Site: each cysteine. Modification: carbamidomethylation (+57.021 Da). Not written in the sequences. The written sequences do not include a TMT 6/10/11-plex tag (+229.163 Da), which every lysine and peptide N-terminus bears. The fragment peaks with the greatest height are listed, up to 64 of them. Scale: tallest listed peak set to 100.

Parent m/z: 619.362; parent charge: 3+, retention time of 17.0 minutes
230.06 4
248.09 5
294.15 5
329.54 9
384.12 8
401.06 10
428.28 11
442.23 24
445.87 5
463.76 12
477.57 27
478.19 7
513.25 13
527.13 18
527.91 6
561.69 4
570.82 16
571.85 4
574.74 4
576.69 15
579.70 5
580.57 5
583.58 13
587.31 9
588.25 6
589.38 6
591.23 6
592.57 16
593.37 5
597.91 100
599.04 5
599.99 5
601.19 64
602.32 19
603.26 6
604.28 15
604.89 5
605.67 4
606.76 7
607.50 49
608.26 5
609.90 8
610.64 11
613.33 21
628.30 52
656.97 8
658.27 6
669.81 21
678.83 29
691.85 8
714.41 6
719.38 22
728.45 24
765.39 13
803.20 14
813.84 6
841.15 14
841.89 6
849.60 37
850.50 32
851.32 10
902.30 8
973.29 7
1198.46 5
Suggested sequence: KAPQAVSDTVPER
Conf.: 0.99
Also possible: n/a
Modifications: only the fixed ones
Calculated monoisotopic mass: 1855.0569 Da
Matched intensity: 38%
Bonds covered: 9 of 12
From protein: RNA polymerase II elongation factor ELL2 (ELL2, O00472)
Observed mass: 1855.064 Da
Stretches of unproven order: P3-Q4, P11-R13
Labelled peaks: 601.19 y5; 628.30 b8²⁺; 678.83 b9²⁺; 728.45 b10²⁺; 442.23 b4²⁺; 719.38 b10-H2O²⁺; 613.33 p-H2O³⁺; 669.81 b9-H2O²⁺; 602.32 y5 iso1; 570.82 b7²⁺; 803.20 y7; 401.06 y3; 587.31 b1; 384.12 y3-NH3; 902.30 y8; 658.27 b2; 1198.46 y11

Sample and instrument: The sample under study is from Homo sapiens. The sample: material: cultured cells (cell lysate); medium: RPMI with 10% FBS. Proteolysis was carried out with trypsin. The instrument in this experiment was Orbitrap Fusion Lumos; ions were fragmented by CID. Fragment m/z values are accurate only to about 0.5.